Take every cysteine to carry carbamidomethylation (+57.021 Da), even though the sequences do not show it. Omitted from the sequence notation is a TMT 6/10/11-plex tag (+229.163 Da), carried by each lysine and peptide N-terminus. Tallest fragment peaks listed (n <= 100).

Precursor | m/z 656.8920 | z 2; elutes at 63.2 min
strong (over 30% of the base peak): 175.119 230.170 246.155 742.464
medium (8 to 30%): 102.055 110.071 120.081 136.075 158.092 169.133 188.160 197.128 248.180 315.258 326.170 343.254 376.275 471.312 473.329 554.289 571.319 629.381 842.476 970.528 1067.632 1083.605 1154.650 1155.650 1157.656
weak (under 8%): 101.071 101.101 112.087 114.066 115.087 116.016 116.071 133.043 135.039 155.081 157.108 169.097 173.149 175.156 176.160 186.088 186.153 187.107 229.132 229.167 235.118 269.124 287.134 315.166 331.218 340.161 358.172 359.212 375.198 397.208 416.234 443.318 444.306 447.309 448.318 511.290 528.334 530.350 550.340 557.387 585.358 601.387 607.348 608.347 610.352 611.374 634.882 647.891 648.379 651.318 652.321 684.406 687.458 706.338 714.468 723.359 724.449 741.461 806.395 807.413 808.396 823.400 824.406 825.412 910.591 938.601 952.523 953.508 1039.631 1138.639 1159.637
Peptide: LQGTLPVEAR
Match probability: 99%
Calculated mass: 1311.7713 Da | Error: -1.4 ppm | Cleavages seen: 8 of 9 | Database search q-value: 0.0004 | Protein match: Complement component 5 (C5, A0A0F6QMJ3) | Position in protein: 1129-1138 | Protein's organism: Bos taurus | Measured neutral mass: 1311.769 Da | Residues the ladder does not order: P6-V7
What each peak is: imm Q at 101.071 | imm E at 102.055 | imm R-NH3 at 112.087 | y1-H2O at 157.108 | y1-NH3 at 158.092 | y1 at 175.119 | y2-NH3 at 229.132 | intact tag at 230.170 | y2 at 246.155 | internal-QGT-H2O at 269.124 | internal-QGT at 287.134 | a1 at 315.258 | internal-PVE at 326.170 | b1 at 343.254 | y3-NH3 at 358.172 | y3 at 375.198 | internal-PVEA at 397.208 | a2 at 443.318 | b2 at 471.312 | b3 at 528.334 | y5-NH3 at 554.289 | y5 at 571.319 | a4 at 601.387 | b4-H2O at 611.374 | b4 at 629.381 | prec-H2O²⁺ at 647.891 | prec-NH3²⁺ at 648.379 | y6 at 684.406 | a5 at 714.468 | b5-H2O at 724.449 | b5 at 742.464 | y8 at 842.476 | y9-H2O at 952.523 | y9-NH3 at 953.508 | y9 at 970.528 | a8 at 1039.631 | b8 at 1067.632

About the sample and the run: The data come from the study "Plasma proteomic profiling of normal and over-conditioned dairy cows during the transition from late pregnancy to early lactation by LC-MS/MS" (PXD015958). The specimen is from Bos taurus. Conditions of this sample: strain: Holstein; material: blood plasma. The protease here was trypsin. Data acquired on Q Exactive Plus.